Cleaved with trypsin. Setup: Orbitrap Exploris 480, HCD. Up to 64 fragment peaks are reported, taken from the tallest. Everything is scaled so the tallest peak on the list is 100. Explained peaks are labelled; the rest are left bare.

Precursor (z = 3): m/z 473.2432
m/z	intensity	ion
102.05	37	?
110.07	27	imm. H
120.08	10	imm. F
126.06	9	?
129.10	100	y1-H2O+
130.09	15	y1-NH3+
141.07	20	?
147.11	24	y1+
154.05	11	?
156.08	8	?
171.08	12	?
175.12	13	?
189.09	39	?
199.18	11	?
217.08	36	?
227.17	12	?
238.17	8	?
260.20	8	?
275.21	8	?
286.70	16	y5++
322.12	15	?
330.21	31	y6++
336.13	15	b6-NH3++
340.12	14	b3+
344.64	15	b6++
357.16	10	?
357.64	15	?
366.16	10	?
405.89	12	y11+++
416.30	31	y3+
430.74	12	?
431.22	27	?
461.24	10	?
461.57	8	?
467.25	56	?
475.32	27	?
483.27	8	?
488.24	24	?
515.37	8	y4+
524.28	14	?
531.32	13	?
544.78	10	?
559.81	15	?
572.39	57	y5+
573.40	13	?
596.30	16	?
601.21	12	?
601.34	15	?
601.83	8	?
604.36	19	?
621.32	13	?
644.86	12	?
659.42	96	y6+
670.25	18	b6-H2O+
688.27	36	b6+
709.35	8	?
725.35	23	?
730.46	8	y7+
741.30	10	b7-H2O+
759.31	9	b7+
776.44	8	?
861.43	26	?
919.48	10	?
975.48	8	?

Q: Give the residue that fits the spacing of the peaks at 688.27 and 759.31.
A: The gap is 71.04, which matches alanine (A), residue mass 71.04.

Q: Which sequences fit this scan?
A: {"SDHFNSASGVLRK": "near certain, 99%"}